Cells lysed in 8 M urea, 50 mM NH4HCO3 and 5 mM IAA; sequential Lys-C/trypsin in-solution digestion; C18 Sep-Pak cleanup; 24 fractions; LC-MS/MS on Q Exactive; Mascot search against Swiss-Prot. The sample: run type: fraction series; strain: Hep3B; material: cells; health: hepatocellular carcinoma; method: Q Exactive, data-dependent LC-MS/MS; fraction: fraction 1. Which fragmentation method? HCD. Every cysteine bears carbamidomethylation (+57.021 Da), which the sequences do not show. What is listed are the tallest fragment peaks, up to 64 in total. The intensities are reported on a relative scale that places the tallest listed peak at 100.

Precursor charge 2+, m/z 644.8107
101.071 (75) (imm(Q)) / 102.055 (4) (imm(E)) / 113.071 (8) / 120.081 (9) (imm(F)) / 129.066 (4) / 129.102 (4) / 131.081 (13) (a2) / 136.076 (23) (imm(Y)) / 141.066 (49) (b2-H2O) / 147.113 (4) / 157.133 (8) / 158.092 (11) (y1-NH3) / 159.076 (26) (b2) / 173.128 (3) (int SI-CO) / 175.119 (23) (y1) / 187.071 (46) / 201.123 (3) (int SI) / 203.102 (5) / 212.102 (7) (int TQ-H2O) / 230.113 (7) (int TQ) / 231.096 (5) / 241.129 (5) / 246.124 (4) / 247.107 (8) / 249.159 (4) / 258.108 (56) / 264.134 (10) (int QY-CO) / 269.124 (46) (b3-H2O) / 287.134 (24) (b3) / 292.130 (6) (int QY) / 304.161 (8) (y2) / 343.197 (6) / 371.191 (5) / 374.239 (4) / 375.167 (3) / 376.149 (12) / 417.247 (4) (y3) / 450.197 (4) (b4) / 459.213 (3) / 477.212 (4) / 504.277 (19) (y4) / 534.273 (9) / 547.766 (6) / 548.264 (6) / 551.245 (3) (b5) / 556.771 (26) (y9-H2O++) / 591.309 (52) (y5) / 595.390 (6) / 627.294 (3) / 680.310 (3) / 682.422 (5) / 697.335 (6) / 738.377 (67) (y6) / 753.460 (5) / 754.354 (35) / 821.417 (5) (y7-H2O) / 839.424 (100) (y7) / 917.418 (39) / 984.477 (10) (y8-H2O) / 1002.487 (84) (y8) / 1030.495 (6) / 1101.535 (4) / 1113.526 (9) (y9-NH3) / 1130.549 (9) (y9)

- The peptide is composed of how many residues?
  Residues: 11.

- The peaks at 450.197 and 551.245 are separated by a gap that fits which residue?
  Observed difference: 101.048. Matching residue: threonine (T). Residue mass: 101.048.

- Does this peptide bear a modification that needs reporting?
  No modification to report.

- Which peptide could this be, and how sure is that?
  {"GTQYTFSSIER": "99%"}

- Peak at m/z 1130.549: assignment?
  m/z 1130.549 corresponds to y9, i.e. the last 9 residues (QYTFSSIER), charge 1+.

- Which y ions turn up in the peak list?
  y1, y2, y3, y4, y5, y6, y7, y8 and y9.